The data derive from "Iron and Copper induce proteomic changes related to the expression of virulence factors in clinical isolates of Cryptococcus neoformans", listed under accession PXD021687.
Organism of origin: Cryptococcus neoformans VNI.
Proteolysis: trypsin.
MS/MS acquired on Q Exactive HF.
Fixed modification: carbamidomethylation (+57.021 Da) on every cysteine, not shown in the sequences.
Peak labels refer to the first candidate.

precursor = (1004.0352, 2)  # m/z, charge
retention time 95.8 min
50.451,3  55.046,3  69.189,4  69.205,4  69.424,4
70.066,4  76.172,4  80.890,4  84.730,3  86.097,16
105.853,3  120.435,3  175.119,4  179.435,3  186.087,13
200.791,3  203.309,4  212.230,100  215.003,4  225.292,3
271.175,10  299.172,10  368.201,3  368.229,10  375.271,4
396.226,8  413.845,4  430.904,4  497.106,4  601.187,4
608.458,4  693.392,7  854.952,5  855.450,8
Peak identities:
175.119,y1
854.952,y17^2+
186.087,b3
299.172,b4
396.226,b5
693.392,b8
271.175,a4
368.229,a5
70.066,P immonium
86.097,L/I immonium
855.450,y17^2+ M+1
Top hit: GGALPPSIAVTVAAVNGENNR
Confidence in the match: 0.90
Not ruled out: none close
Molecular formula: C85H143N27O29; Share of listed intensity explained: 35%; Backbone bonds with an ion: 5 of 20; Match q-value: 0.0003; Source protein: Argonaute (CNAG_04609, J9VW13); Protein positions: 670-690; Neutral mass: 2006.056 Da; Order not fixed by the main ion series: G1-A3, P6-I8, A9-N20